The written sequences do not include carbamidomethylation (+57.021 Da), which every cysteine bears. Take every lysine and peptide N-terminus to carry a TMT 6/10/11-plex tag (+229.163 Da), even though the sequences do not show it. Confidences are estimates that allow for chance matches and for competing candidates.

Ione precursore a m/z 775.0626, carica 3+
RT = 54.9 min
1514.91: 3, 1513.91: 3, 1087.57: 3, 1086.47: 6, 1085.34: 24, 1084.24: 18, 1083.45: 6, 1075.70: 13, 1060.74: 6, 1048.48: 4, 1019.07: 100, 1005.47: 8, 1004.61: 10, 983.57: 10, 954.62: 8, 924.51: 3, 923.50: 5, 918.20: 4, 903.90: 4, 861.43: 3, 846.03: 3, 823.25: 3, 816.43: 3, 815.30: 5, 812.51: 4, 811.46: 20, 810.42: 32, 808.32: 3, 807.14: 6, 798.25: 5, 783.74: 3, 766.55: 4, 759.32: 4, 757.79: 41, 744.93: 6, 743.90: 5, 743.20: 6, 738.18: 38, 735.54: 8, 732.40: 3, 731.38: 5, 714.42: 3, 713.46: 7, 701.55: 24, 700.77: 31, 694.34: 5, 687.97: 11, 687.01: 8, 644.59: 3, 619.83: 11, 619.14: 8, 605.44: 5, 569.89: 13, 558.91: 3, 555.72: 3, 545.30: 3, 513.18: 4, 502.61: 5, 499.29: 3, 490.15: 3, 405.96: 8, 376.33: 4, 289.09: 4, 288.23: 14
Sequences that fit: not identified
Measured neutral mass: 2322.166 Da

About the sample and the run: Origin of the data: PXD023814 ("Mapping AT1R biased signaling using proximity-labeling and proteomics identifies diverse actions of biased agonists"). Species of origin: Homo sapiens. Protease for the digest: trypsin. Peptide fragmentation: CID. Fragment masses are of low resolution, good to about 0.5 m/z.